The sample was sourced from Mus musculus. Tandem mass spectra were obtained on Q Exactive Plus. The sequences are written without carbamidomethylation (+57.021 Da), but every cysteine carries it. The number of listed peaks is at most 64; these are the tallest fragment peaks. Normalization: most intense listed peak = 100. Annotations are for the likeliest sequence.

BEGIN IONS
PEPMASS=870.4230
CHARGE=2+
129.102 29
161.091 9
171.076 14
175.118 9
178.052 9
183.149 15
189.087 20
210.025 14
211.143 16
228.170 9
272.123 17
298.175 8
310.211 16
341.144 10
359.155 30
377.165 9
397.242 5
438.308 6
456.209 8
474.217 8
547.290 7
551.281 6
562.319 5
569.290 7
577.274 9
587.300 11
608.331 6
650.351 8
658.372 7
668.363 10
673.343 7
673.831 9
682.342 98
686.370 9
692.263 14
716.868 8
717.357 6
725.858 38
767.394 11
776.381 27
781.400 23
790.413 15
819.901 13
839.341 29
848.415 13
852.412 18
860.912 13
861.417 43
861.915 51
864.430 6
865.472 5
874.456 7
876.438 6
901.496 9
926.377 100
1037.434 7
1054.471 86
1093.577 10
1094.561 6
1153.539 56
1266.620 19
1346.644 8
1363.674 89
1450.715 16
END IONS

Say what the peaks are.
a2 = 161.091, b2-H2O = 171.076, PI-CO internal = 183.149, b2 = 189.087, PI internal = 211.143, VK internal = 228.170, b3-H2O = 272.123, SPI internal = 298.175, PIV internal = 310.211, b4-H2O = 359.155, b4 = 377.165, SPIV internal = 397.242, PIVK internal = 438.308, b5-H2O = 456.209, b5 = 474.217, b6-H2O = 569.290, y9 2+ = 577.274, b6 = 587.300, a7 = 658.372, b7-H2O = 668.363, y11-H2O 2+ = 673.343, y11-NH3 2+ = 673.831, y11 2+ = 682.342, b7 = 686.370, y12 2+ = 725.858, y13 2+ = 776.381, b14 2+ = 781.400, y14 2+ = 819.901, y6 = 839.341, parent-H2O 2+ = 861.417, parent-NH3 2+ = 861.915, b9 = 901.496, y7 = 926.377, y8-NH3 = 1037.434, y8 = 1054.471, y9 = 1153.539, y10 = 1266.620, y11-NH3 = 1346.644, y11 = 1363.674, y12 = 1450.715

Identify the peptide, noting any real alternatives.
TSTSPIVKSFNRNEC
ID confidence: 99%